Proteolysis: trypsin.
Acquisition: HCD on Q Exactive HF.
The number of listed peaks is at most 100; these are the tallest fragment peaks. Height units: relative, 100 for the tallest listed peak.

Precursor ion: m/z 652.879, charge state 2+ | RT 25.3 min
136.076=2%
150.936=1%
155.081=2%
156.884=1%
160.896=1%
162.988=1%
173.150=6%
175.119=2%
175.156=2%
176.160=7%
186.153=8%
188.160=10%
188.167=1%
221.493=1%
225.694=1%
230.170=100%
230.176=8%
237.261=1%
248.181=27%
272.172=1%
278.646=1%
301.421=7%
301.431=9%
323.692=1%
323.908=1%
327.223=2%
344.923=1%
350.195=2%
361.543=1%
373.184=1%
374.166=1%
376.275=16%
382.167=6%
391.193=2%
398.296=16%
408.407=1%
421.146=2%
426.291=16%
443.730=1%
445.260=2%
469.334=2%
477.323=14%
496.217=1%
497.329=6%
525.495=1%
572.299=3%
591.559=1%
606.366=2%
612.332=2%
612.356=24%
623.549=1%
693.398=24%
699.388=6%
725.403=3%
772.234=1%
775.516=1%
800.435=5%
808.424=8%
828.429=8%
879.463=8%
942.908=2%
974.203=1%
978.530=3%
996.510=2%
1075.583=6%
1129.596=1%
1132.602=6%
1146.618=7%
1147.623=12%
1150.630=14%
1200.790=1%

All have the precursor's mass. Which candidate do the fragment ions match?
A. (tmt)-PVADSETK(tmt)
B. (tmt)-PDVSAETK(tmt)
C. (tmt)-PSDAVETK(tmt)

Choice A, (tmt)-PVADSETK(tmt). Tally of matched b and y ions: 13 for A, 7 for B and 7 for C.

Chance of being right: 0.99
Annotation:
* 230.170 = tag ion
* 327.223 = b1
* 376.275 = y1
* 398.296 = a2
* 426.291 = b2
* 469.334 = a3
* 477.323 = y2
* 497.329 = b3
* 606.366 = y3
* 612.356 = b4
* 693.398 = y4
* 699.388 = b5
* 800.435 = a6
* 808.424 = y5
* 828.429 = b6
* 879.463 = y6
* 978.530 = y7